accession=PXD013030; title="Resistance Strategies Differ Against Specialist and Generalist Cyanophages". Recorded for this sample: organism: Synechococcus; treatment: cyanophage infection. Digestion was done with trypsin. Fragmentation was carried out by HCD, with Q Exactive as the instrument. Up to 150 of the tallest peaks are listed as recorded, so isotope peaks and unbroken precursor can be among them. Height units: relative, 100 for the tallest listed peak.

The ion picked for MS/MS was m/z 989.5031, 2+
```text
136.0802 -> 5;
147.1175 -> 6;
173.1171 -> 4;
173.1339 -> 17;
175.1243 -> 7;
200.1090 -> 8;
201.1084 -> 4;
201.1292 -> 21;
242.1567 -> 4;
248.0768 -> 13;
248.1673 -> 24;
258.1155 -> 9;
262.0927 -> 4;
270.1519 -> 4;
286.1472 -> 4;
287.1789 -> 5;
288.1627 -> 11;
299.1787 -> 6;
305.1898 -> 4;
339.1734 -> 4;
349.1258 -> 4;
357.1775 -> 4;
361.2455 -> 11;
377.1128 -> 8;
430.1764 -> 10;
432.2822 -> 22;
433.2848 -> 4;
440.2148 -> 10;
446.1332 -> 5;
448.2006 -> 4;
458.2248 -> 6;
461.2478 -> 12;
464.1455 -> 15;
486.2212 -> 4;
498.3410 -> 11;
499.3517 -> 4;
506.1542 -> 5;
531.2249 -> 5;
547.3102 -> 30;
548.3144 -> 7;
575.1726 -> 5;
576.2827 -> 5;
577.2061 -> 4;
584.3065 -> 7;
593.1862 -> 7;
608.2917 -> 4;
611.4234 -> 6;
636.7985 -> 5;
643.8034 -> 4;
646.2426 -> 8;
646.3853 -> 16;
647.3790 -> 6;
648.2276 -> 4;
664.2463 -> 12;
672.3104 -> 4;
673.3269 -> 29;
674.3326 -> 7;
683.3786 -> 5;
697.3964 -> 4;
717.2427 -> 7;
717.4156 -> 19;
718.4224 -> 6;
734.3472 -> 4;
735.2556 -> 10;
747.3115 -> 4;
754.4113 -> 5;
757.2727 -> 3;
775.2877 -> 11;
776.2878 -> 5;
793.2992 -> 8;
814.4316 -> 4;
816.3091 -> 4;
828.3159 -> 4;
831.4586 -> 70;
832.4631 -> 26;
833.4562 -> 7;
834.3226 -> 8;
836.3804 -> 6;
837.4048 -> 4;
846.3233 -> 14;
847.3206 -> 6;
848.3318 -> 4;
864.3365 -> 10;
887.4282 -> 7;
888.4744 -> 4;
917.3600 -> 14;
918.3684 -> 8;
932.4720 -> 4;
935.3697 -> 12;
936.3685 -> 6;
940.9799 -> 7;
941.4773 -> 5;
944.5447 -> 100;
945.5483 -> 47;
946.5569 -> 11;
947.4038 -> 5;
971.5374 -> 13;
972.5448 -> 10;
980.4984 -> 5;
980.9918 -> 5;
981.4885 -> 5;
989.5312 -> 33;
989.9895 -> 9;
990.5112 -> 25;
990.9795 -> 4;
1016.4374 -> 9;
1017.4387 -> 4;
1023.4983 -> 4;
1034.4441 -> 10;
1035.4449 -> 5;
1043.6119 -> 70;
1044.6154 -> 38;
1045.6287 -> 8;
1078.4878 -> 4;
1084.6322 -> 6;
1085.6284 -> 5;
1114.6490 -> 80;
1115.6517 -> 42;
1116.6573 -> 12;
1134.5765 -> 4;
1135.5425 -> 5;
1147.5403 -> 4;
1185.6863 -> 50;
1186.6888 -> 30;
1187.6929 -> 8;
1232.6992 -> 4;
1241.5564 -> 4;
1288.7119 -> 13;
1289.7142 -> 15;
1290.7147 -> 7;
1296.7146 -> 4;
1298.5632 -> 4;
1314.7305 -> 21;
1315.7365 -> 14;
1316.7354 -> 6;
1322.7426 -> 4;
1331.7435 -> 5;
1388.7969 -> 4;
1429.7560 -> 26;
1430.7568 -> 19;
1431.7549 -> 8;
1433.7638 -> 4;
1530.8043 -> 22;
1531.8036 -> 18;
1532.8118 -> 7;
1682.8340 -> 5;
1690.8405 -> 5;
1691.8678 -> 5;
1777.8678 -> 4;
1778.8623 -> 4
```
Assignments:
m/z 361.2455: y3 +ITK
m/z 432.2822: y4 +A
m/z 547.3102: y5 +D
m/z 717.4156: y7 +AV
m/z 831.4586: y8 +N
m/z 944.5447: y9 +I
m/z 1043.6119: y10 +V
m/z 1114.6490: y11 +A
m/z 1185.6863: y12 +A
m/z 1314.7305: y13 +E
m/z 1429.7560: y14 +D
m/z 1530.8043: y15 +T
m/z 1690.8405: y16 +C[Carbamidomethyl]
m/z 1777.8678: y17 +S
m/z 793.2992: b7
m/z 864.3365: b8 +A
m/z 1034.4441: b10 +AV
m/z 1147.5403: b11 +I
m/z 814.4316: y8-NH3
m/z 1296.7146: y13-H2O
m/z 837.4048: y16-NH3(2+)
m/z 430.1764: b4-H2O
m/z 531.2249: b5-H2O
m/z 775.2877: b7-H2O
m/z 917.3600: b9-H2O
m/z 1016.4374: b10-H2O
m/z 980.4984: prec-H2O(2+)
m/z 357.1775: int AVDA
m/z 377.1128: int C[Carbamidomethyl]TD
m/z 464.1455: int SC[Carbamidomethyl]TD
m/z 506.1542: int C[Carbamidomethyl]TDE
m/z 433.2848: y4+i
m/z 548.3144: y5+i
m/z 718.4224: y7+i
m/z 776.2878: b7-H2O+i
m/z 832.4631: y8+i
m/z 918.3684: b9-H2O+i
m/z 945.5483: y9+i
m/z 946.5569: y9+2i
m/z 980.9918: prec-H2O(2+)+i
m/z 981.4885: prec-H2O(2+)+2i
m/z 1017.4387: b10-H2O+i
m/z 1035.4449: b10+i
m/z 1044.6154: y10+i
m/z 1115.6517: y11+i
m/z 1116.6573: y11+2i
m/z 1186.6888: y12+i
m/z 1187.6929: y12+2i
m/z 1315.7365: y13+i
m/z 1316.7354: y13+2i
m/z 1430.7568: y14+i
m/z 1431.7549: y14+2i
m/z 1531.8036: y15+i
m/z 1532.8118: y15+2i
m/z 1778.8623: y17+i
Sequences that fit:
1) SLSC[Carbamidomethyl]TDEAAVINAVDAITK 90%
Modifications: carbamidomethylation on C4 | Molecular formula: C82H140N22O32S | Mass error: +9.7 ppm | Cleavages seen: 14 of 18 | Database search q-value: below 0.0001 | Precursor neutral mass: 1976.992 Da